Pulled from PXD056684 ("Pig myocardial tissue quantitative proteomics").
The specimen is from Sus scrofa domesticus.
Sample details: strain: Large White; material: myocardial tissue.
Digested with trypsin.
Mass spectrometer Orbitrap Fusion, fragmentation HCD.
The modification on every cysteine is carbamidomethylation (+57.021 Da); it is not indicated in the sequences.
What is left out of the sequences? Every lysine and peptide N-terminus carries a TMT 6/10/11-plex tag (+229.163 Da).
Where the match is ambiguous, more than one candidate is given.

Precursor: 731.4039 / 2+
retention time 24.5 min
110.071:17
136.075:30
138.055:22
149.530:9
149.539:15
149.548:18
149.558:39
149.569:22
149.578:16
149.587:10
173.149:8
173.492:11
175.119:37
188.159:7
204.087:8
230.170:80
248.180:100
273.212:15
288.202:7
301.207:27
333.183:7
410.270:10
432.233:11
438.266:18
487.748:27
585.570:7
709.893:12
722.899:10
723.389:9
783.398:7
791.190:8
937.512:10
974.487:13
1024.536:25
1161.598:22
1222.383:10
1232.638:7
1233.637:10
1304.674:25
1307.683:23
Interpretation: AHSGTYQVTLR, 0.99
Mods: only the fixed ones | Formula: C61[13C]4H105N18[15N]O19 | Calculated monoisotopic mass: 1460.7939 Da | Precursor error: -0.4 ppm | Intensity explained: 46% | Cleavages seen: 6 of 10 | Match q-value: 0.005
Peak assignments: {"175.119": "y1", "288.202": "y2", "937.512": "y8", "1024.536": "y9", "1161.598": "y10", "301.207": "b1", "438.266": "b2", "974.487": "b7", "487.748": "b7(2+)", "432.233": "y7-17(2+)", "333.183": "b5-18(2+)", "273.212": "a1", "410.270": "a2", "110.071": "imm. H", "136.075": "imm. Y", "230.170": "intact tag"}